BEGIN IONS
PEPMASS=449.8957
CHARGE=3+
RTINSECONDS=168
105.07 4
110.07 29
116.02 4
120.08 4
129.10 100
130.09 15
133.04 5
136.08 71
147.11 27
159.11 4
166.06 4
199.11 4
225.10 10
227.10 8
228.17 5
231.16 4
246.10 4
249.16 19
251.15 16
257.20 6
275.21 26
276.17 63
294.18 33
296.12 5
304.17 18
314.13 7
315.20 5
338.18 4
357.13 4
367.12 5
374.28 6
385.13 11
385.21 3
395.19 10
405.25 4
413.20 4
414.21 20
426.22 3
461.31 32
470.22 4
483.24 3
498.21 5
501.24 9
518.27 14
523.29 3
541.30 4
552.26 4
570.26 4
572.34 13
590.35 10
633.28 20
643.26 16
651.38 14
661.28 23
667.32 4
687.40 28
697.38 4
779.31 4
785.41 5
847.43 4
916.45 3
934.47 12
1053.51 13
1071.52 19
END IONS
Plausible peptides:
1. YLHSC[Carbamidomethyl]PESVKK (prob. 99%)
Modifications: carbamidomethylation on C5; Monoisotopic mass: 1346.6653 Da; Intensity explained: 74%; Backbone bonds with an ion: 9 of 10; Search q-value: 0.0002; Neutral mass: 1346.665 Da; Residues the ladder does not order: Y1-L2
What each peak is: immonium H = 110.07 | y1-H2O = 129.10 | y1-NH3 = 130.09 | immonium C(cam) = 133.04 | immonium Y = 136.08 | y1 = 147.11 | internal PE-CO = 199.11 | internal HS = 225.10 | internal PE = 227.10 | internal VK = 228.17 | y4(2+) = 231.16 | a2 = 249.16 | internal LH = 251.15 | y2-H2O = 257.20 | y2 = 275.21 | internal PES-H2O = 296.12 | internal PES = 314.13 | internal SVK = 315.20 | internal LHS = 338.18 | internal HSC[Carbamidomethyl]-H2O = 367.12 | y3 = 374.28 | internal HSC[Carbamidomethyl] = 385.13 | internal PESV = 413.20 | b3 = 414.21 | y4 = 461.31 | b4-H2O = 483.24 | internal LHSC[Carbamidomethyl] = 498.21 | b4 = 501.24 | internal PESVK = 541.30 | y5-H2O = 572.34 | y5 = 590.35 | a5 = 633.28 | b5-H2O = 643.26 | b5 = 661.28 | y6 = 687.40 | y7 = 847.43 | y8-H2O = 916.45 | y8 = 934.47 | y9-H2O = 1053.51 | y9 = 1071.52

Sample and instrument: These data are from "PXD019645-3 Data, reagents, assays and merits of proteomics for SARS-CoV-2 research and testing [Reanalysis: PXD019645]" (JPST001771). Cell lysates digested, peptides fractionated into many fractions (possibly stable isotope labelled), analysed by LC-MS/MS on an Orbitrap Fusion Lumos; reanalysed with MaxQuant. Sample conditions: material: cells. Enzyme: trypsin. The instrument was Orbitrap Fusion Lumos.